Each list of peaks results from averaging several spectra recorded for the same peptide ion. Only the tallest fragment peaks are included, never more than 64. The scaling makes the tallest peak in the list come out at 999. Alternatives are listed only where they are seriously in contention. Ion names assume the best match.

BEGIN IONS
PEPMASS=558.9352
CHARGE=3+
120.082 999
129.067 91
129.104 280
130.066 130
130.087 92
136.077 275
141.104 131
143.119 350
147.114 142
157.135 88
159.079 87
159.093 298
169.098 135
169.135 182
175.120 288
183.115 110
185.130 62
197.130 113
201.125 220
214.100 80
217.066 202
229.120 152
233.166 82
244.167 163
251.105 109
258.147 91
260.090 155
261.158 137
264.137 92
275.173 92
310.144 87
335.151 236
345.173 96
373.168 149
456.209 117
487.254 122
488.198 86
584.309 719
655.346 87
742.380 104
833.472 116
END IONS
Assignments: 120.08 [immonium F] | 129.10 [y1-18] | 130.09 [y1-17] | 141.10 [internal AP-28] | 147.11 [y1] | 159.08 [internal SA] | 159.09 [immonium W] | 169.10 [internal AP] | 258.15 [y2-17] | 275.17 [y2] | 310.14 [internal PPD] | 345.17 [a2] | 373.17 [b2] | 487.25 [y4] | 584.31 [y5] | 655.35 [y6] | 742.38 [y7]
ID: WWGEFQVSAPPDQK - 99%
Modified residues: none | Chemical formula: C79H107N19O22 | Backbone bonds with an ion: 7 of 13 | Protein: Poly(A) polymerase I (pcnB, P0ABF1) | Protein's organism: Escherichia coli | Stretches of unproven order: G3-V7, P11-D12

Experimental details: The sample material stems from Escherichia coli. Fragmentation mode: HCD.